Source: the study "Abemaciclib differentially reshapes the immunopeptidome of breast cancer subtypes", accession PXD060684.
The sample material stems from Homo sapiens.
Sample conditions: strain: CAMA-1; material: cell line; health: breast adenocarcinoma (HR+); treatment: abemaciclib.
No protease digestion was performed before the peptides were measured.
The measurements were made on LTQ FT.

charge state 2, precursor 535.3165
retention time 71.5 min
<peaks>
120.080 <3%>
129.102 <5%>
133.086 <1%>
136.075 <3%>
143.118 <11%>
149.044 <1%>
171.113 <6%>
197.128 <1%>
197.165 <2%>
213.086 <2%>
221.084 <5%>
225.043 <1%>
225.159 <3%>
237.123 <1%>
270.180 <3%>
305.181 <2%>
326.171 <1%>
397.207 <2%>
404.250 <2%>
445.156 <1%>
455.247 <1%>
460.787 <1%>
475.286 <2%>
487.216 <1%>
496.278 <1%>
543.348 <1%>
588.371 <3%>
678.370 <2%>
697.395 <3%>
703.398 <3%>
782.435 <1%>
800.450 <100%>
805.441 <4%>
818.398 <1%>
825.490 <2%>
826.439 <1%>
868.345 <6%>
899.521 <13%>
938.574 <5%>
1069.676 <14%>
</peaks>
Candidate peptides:
  GIVPDIAVGTK | 0.99
PTMs: none
Mass error: +0.5 ppm
Explained intensity: 72%
From protein: Polypyrimidine tract-binding protein 1 (PTBP1, P26599)
Species: Homo sapiens
Precursor neutral mass: 1068.618 Da
Order not shown by the fragments: G1-I2, G9-K11
Peak annotations: y3+ = 305.18, y4+ = 404.25, y5+ = 475.29, y6+ = 588.37, y7+ = 703.40, y8+ = 800.45, y9+ = 899.52, b2+ = 171.11, b3+ = 270.18, y1-H2O+ = 129.10, y8-H2O+ = 782.44, a2+ = 143.12, int. VP = 197.13, int. PD = 213.09, int. PDI = 326.17, int. PDIA = 397.21, int. PDIAV = 496.28